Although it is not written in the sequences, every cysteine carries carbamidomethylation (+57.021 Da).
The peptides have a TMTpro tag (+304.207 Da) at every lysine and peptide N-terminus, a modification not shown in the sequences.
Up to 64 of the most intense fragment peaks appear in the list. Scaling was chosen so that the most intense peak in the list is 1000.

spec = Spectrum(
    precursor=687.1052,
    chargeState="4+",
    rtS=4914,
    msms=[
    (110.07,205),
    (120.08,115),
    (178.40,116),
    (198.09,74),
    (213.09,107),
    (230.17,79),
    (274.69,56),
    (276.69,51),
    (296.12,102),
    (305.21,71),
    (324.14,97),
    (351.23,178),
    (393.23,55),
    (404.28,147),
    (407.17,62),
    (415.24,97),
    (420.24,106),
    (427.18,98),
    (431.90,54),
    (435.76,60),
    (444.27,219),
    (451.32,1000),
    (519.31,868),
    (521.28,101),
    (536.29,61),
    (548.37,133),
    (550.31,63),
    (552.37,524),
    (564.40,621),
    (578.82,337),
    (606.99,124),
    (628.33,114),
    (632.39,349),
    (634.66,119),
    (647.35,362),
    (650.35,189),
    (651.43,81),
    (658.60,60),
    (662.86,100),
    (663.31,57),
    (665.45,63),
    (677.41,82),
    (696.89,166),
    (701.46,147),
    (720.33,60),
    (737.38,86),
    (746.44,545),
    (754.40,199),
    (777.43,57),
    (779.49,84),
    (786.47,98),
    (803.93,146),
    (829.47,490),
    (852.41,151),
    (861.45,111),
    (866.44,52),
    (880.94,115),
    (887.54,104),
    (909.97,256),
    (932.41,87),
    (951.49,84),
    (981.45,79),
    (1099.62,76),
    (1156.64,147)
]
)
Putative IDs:
1) VDINT[Phospho]PDVDVHGPDWHLK, probability 99%
Modifications: phosphorylation on T5; Calculated monoisotopic mass: 2744.3820 Da; Backbone bonds with an ion: 16 of 17; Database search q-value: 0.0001; Protein's organism: Homo sapiens; Order taken from the database: P13-D14
Peak assignments: 110.07 is immonium H | 213.09 is internal PD | 305.21 is intact tag | 324.14 is internal WH | 351.23 is y(3)^2 | 404.28 is b(1) | 407.17 is internal HGPD | 427.18 is internal PDVD | 431.90 is y(8)^3 | 435.76 is y(4)-NH3^2 | 444.27 is y(4)^2 | 451.32 is y(1) | 519.31 is b(2) | 536.29 is y(11)^3 | 550.31 is y(6)^2 | 564.40 is y(2) | 578.82 is y(7)^2 | 606.99 is y(13)^3 | 632.39 is b(3) | 647.35 is y(8)^2 | 663.31 is internal PDVDVH | 696.89 is y(9)^2 | 701.46 is y(3) | 746.44 is b(4) | 754.40 is y(10)^2 | 803.93 is y(11)^2 | 829.47 is b(5)-H3PO4 | 861.45 is y(12)^2 | 880.94 is b(14)-H3PO4^2 | 887.54 is y(4) | 909.97 is y(13)^2 | 951.49 is y(14)-H3PO4^2 | 1099.62 is y(6) | 1156.64 is y(7)

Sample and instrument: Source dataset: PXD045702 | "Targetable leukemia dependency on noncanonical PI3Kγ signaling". The analysed material came from Homo sapiens. Proteins were digested with trypsin. Instrument = Orbitrap Fusion Lumos; fragmentation = HCD.